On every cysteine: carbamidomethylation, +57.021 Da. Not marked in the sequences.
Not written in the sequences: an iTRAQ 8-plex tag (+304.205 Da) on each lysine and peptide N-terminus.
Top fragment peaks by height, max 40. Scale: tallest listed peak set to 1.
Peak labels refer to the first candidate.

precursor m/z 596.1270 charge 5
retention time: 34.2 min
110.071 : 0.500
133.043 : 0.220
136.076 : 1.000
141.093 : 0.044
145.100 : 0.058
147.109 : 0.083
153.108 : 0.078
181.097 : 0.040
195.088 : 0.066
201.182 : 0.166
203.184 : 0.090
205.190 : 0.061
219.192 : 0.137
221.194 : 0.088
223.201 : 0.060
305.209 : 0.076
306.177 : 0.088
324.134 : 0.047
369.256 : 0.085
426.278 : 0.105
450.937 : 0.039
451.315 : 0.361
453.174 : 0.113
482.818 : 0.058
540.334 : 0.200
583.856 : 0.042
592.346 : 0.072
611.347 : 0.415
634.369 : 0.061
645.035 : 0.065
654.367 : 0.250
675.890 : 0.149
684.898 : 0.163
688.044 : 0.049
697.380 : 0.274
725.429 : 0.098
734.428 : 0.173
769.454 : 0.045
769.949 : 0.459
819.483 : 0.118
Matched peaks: 110.071 imm H, 133.043 imm C(cam), 136.076 imm Y, 195.088 int. HG, 305.209 whole tag, 306.177 y2++, 369.256 b1++, 426.278 b2++, 451.315 y1, 453.174 int. HGEE, 482.818 b3++, 540.334 b4++, 583.856 b5++, 592.346 b11+++, 611.347 y2, 634.369 b6++, 654.367 b13+++, 675.890 b7-H2O++, 684.898 b7++, 697.380 b14+++, 725.429 b8-H2O++, 734.428 b8++, 769.949 b9++, 819.483 b10++
Best candidate: KNLDSTTVAVHGEEIYCK
Assignment confidence: very high, 99%
Modifications: only the fixed ones
Precursor mass error: -5.6 ppm
Cleavages seen: 15 of 17
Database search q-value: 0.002
Protein: Cysteine and glycine-rich protein 1 (CSRP1, A0A8C2R4C2)

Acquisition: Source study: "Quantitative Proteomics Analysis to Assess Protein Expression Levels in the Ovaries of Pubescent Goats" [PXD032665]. Species of origin: Capra hircus. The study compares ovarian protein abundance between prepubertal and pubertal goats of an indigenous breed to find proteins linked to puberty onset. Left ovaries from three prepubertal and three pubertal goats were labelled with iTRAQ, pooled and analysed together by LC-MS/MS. Recorded for this sample: strain: Anhui white goat; material: ovary; itraq mix: prepubertal and pubertal ovaries. The proteins were cleaved with trypsin. Instrument = Q Exactive HF.